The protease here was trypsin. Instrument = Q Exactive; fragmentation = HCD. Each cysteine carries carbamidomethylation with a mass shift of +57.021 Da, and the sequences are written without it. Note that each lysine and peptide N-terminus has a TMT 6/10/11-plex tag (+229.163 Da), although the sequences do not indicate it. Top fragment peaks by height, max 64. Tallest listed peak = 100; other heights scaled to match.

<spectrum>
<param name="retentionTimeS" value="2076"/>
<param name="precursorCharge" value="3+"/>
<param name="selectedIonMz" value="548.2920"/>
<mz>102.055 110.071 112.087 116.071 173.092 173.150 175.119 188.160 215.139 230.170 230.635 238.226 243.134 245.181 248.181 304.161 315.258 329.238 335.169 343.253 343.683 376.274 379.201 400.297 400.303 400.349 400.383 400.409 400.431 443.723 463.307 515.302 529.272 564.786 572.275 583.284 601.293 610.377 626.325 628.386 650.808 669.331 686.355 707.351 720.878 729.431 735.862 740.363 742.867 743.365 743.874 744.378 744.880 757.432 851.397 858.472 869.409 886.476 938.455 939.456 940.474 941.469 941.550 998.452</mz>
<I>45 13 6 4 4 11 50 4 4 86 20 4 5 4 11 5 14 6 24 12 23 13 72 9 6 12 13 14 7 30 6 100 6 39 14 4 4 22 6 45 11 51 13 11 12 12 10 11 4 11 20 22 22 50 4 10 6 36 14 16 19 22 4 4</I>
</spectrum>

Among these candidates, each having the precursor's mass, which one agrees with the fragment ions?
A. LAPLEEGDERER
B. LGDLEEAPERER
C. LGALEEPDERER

B (LGDLEEAPERER).

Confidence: confident, 99%
Peak labels:
102.055 → imm. E
112.087 → imm. R-NH3
175.119 → y1
215.139 → internal LE-CO
230.170 → tag ion
230.635 → y3++
243.134 → internal LE
304.161 → y2
315.258 → a1
335.169 → y5-NH3++
343.253 → b1
343.683 → y5++
379.201 → y6++
443.723 → y7++
515.302 → b3
564.786 → y9++
572.275 → y4-NH3
610.377 → b4-H2O
628.386 → b4
650.808 → y11++
669.331 → y5-NH3
686.355 → y5
729.431 → a5
740.363 → y6-NH3
757.432 → b5
858.472 → a6
869.409 → y7-NH3
886.476 → b6
998.452 → y8-NH3